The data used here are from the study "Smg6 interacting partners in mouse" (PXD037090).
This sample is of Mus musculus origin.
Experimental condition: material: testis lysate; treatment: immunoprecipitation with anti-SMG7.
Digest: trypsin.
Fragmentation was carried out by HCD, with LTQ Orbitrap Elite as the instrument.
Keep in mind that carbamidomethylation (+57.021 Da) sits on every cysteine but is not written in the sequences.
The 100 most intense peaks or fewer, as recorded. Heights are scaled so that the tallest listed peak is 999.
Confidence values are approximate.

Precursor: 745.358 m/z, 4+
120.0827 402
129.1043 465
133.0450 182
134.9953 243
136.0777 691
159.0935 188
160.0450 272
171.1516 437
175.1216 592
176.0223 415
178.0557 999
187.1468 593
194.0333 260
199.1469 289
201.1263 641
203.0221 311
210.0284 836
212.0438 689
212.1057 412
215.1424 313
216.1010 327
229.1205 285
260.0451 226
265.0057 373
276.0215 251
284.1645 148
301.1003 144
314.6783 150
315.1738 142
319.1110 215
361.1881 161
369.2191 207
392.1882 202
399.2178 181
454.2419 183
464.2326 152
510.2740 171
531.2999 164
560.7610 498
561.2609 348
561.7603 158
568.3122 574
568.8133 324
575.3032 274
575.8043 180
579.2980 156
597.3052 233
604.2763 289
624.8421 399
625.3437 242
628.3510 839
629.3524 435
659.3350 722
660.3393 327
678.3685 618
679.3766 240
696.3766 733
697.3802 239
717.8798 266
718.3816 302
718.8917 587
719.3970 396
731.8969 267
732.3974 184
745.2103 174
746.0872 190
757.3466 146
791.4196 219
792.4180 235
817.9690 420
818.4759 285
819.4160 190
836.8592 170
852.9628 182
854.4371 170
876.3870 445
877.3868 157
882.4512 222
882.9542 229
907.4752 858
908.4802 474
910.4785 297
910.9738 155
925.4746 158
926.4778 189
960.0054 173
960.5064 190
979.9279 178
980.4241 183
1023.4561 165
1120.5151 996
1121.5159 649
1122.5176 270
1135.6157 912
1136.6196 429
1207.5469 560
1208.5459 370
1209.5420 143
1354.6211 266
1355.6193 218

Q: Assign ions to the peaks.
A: 1120.52 -> y9 | 907.48 -> b9 | 696.38 -> b7 | 659.34 -> y5 | 136.08 -> imm. Y | 1121.52 -> y9+i | 678.37 -> b7-H2O | 187.15 -> a2 | 175.12 -> y1 | 1207.55 -> y10 | 560.76 -> y9(2+) | 908.48 -> b9+i | 876.39 -> y7 | 120.08 -> imm. F | 1208.55 -> y10+i | 561.26 -> y9(2+)+i | 660.34 -> y5+i | 216.10 -> internal SGA | 215.14 -> b2 | 604.28 -> y10(2+) | 1122.52 -> y9+2i | 1354.62 -> y11 | 679.38 -> b7-H2O+i | 697.38 -> b7+i | 597.31 -> b6 | 1355.62 -> y11+i | 319.11 -> internal ACS | 454.24 -> b9(2+) | 980.42 -> y18(2+)+i | 133.05 -> imm. C(cam) | 399.22 -> y3 | 979.93 -> y18(2+) | 510.27 -> b5 | 836.86 -> y14(2+) | 1023.46 -> y8 | 561.76 -> y9(2+)+2i | 877.39 -> y7+i | 579.30 -> b6-H2O | 284.16 -> b3-H2O | 301.10 -> internal ACS-H2O | 1209.54 -> y10+2i

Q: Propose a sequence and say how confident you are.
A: TLSAHSVPNISGAACSAFSPFGCPYSHR 0.90

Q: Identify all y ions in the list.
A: y1, y3, y5, y7, y8, y9, y10, y11, y14 and y18.

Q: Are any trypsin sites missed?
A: No missed sites.